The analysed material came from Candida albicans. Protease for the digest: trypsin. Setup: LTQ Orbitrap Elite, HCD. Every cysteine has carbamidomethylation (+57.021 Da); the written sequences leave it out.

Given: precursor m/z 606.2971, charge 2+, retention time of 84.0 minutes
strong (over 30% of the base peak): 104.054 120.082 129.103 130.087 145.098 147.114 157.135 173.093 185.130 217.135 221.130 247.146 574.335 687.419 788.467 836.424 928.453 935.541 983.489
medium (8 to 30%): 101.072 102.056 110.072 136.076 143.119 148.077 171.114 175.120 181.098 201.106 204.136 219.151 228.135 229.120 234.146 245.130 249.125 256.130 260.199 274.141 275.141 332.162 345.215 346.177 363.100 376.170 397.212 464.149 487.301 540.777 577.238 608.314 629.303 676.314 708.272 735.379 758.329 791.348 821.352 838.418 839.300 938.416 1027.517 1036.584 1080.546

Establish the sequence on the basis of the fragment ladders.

The 2+ precursor ion, m/z 606.2971, has neutral mass 1210.580 Da.

Reading from the C-terminal end, the y series starts at water plus a proton (19.018):
y1 147.114: +128.096 = K
y2 260.199: +113.085 = L/I
y? 735.379: +475.180 = a gap (residues unknown)
y? 836.424: +101.045 = T
y? 983.489: +147.065 = F
y? 1080.546: +97.057 = P
Beyond the last y ion, up to the whole peptide (MH+): 131.04 = M

Together the steps give MPFT<475.180>LK, with each open stretch written as its mass. Any L could be I.

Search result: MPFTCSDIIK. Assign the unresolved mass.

C[Carbamidomethyl]SDI accounts for the 475.180 gap (calc. 475.174).
The peptide's calculated mass is 1210.573 Da.

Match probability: 99%
Ion assignments: 147.114 y1; 260.199 y2; 735.379 y6; 836.424 y7; 983.489 y8; 1080.546 y9; 540.777 y9^2+; 376.170 b3; 129.103 y1-18; 130.087 y1-17; 201.106 a2; 346.177 int(PFT); 363.100 int(CSD); 464.149 int(TCSD); 708.272 int(PFTCSD); 104.054 immonium M; 120.082 immonium F
Looks chimeric with: TATFTISALQR/2 at m/z 604.84, with 173.093 b2; 175.120 y1; 274.141 b3; 487.301 y4; 574.335 y5; 687.419 y6; 788.467 y7; 935.541 y8; 1036.584 y9